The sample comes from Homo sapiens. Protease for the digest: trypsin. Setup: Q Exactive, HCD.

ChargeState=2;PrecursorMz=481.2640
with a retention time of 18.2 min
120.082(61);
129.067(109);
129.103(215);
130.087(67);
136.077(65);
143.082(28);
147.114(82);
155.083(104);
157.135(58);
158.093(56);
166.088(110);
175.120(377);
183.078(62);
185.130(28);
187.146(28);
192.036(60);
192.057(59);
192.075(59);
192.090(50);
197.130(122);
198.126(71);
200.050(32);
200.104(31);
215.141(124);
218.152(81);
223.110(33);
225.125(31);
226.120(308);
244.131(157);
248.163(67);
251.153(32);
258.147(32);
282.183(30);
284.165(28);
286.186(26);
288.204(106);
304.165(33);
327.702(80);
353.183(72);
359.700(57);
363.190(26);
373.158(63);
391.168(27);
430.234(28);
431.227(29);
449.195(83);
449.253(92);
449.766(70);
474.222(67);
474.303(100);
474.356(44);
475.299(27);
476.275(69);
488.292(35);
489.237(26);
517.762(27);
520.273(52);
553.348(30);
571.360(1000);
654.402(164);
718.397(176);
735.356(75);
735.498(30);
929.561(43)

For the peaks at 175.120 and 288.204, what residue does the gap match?
Measured gap 113.084 versus residue mass 113.084: a match to leucine or isoleucine (L/I).

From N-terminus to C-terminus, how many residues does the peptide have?
9 residues long.

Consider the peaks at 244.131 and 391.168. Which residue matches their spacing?
The match is methionine (M) with oxidation: gap 147.037, residue mass 147.035.

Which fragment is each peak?
y1 +R 175.120, y2 +I 288.204, y4 +SV 474.303, y5 +P 571.360, y5^2 286.186, y6 +M(+15.99) 718.397, y6^2 359.700, b3 +GSV 244.131, b4 +M(+15.99) 391.168, y1-17 158.093, y5-18 553.348, y6-64 654.402, y6-64^2 327.702, b3-18 226.120, b4-18 373.158, internal PSV 284.165

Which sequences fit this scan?
GSVM(+15.99)PSVIR, probability 99%

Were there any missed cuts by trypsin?
No, none.